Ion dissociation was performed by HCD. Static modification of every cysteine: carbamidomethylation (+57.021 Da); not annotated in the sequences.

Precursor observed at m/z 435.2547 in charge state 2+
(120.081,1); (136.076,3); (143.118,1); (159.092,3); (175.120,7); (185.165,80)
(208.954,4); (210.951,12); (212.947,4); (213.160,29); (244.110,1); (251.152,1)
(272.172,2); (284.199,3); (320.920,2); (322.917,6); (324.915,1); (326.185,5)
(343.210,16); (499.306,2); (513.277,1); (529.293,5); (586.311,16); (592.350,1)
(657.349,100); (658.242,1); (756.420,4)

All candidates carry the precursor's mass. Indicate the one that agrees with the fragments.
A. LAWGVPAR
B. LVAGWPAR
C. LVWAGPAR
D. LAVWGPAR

B.

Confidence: high
Assigned peaks:
ion	m/z
Imm-W	159.092
y1+	175.120
a2+	185.165
b2+	213.160
internal GW	244.110
b3+	284.199
y3-NH3+	326.185
y3+	343.210
y4+	529.293
y5+	586.311
y6+	657.349
y7+	756.420